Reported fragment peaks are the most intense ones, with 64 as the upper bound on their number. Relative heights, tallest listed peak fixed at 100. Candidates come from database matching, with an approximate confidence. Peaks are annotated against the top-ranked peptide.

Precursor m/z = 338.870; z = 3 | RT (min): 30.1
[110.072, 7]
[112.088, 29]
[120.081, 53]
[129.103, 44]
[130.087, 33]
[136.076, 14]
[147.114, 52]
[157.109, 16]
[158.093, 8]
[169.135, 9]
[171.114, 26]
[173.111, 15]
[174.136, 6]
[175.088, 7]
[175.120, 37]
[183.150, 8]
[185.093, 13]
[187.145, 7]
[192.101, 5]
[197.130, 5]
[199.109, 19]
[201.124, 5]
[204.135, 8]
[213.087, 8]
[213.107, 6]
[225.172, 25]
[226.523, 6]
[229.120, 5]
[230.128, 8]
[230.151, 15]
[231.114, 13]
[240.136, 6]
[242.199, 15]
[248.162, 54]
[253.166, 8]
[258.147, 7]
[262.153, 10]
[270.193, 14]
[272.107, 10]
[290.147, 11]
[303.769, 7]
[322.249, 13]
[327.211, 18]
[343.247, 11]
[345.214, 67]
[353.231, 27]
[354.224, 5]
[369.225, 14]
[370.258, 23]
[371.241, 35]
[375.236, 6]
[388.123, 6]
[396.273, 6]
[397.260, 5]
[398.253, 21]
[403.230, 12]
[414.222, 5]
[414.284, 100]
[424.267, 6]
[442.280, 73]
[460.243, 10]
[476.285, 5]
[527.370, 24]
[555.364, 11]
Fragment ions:
- 147.114: y1
- 248.162: y2
- 345.214: y3
- 173.111: y3 2+
- 460.243: y4
- 270.193: b2
- 371.241: b3
- 442.280: b4
- 555.364: b5
- 129.103: y1-H2O
- 130.087: y1-NH3
- 230.151: y2-H2O
- 253.166: b2-NH3
- 353.231: b3-H2O
- 424.267: b4-H2O
- 242.199: a2
- 343.247: a3
- 414.284: a4
- 527.370: a5
- 112.088: imm(R-NH3)
Proposed peptide: RITALDPTK (high, 99%)
Explained intensity: 55%
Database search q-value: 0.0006
Observed mass: 1013.588 Da
Residues the ladder does not order: R1-I2

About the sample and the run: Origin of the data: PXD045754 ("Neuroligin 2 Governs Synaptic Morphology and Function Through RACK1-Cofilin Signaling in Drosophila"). Source species: Drosophila melanogaster. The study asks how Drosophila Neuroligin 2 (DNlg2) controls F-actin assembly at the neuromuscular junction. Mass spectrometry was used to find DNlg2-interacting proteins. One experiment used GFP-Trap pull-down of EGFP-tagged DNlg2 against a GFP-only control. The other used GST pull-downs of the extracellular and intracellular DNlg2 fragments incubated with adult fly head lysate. Experimental condition: extract: affinity pull-down. The protease used was trypsin. Acquisition details: instrument Q Exactive, fragmentation HCD.